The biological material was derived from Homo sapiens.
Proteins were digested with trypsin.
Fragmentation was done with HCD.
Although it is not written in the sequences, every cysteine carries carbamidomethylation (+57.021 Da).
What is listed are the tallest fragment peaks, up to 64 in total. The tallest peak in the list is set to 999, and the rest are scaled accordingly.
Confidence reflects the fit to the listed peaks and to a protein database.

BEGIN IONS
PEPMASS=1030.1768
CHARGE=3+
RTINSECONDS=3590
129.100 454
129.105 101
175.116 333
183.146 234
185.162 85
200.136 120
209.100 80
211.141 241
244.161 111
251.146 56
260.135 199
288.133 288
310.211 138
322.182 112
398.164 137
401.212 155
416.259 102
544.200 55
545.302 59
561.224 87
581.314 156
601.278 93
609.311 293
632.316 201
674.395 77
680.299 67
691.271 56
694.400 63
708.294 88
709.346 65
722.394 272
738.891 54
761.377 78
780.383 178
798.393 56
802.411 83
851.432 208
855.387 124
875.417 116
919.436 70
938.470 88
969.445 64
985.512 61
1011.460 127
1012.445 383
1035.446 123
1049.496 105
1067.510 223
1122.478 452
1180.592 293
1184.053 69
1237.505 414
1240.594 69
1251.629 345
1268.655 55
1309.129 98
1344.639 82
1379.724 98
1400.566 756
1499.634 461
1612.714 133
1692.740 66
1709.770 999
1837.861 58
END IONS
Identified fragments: y1+ at 175.116; int PI-CO at 183.146; int AK at 200.136; int PI at 211.141; a2+ at 260.135; b2+ at 288.133; int PIV at 310.211; b3+ at 401.212; y3+ at 416.259; y4+ at 545.302; a5+ at 581.314; b5+ at 609.311; a6+ at 694.400; b6+ at 722.394; b13++ at 738.891; y6+ at 761.377; b7+ at 851.432; y14++ at 855.387; y7+ at 875.417; y15++ at 919.436; b8+ at 938.470; y8+ at 1035.446; b9-H2O+ at 1049.496; b9+ at 1067.510; y9+ at 1122.478; b10+ at 1180.592; y20++ at 1184.053; y10+ at 1237.505; y21++ at 1240.594; b11+ at 1251.629; y22++ at 1309.129; y23++ at 1344.639; b12+ at 1379.724; y11+ at 1400.566; y12+ at 1499.634; y13+ at 1612.714; y14-NH3+ at 1692.740; y14+ at 1709.770; y15+ at 1837.861
Rank 1: TWLAHIESELAKPIVYDSCNSEEIQR
Match probability: 99%
Modifications: only the fixed ones | Precursor error: +3.7 ppm | Intensity explained: 74% | Bonds covered: 22 of 25 | Source protein: Nesprin-1 (SYNE1, Q8NF91)